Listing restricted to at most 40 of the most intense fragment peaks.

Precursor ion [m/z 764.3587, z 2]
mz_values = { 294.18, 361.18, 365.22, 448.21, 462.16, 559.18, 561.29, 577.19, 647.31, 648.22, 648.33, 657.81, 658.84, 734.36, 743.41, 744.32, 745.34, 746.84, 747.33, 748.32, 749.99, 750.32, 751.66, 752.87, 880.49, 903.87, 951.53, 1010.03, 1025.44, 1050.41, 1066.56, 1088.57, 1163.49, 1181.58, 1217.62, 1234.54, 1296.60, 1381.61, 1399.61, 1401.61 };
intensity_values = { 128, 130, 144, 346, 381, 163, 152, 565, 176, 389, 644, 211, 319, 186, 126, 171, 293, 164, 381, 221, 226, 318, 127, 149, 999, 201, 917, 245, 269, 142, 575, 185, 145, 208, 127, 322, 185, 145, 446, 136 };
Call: KCDDN[Deamidated]APFSALAFK
Match confidence: 0.99
Close rivals: -
Chemical formula: C68H102N16O22S
Precursor error: -3.1 ppm
Explained intensity: 52%
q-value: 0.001
Neutral mass: 1526.703 Da
Order taken from the database: P7-A10
Peak annotations: 294.18 is y2, 365.22 is y3, 880.49 is y8, 951.53 is y9, 1066.56 is y10, 1181.58 is y11, 1296.60 is y12, 1399.61 is y13, 462.16 is b4, 577.19 is b5, 648.22 is b6, 1050.41 is b10, 1163.49 is b11, 1234.54 is b12, 1381.61 is b13, 559.18 is b5-H2O

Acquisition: Digestion protease: trypsin. Fragmentation: CID; instrument: LTQ Orbitrap Velos.